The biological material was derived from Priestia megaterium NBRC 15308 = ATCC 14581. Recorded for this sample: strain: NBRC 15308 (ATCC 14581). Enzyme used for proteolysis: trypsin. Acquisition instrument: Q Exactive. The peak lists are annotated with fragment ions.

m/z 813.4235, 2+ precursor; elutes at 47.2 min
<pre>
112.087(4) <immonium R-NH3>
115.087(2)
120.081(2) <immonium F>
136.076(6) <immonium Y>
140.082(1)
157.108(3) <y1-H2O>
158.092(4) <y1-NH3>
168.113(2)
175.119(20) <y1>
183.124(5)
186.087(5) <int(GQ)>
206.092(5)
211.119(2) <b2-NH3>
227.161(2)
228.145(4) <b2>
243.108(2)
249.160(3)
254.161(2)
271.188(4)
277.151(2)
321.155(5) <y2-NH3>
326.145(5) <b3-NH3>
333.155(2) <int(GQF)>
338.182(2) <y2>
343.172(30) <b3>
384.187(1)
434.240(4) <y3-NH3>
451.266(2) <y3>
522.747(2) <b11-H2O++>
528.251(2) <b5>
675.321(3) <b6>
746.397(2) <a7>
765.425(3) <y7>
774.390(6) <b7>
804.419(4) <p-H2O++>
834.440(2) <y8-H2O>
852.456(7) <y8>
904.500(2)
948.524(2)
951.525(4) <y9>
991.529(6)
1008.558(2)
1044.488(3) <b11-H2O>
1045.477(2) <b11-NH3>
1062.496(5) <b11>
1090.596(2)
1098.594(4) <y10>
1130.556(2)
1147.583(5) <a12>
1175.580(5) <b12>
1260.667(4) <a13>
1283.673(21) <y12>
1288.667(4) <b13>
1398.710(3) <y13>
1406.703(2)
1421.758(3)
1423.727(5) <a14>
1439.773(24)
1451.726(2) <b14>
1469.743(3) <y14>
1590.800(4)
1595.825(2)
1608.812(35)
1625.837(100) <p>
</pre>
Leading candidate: RADGQFVSGGSILYR, probability 99%
Formula: C71H112N22O22 | Error: +0.2 ppm | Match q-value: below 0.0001 | Neutral mass: 1624.832 Da | Stretches of unproven order: G4-Q5, G9-S11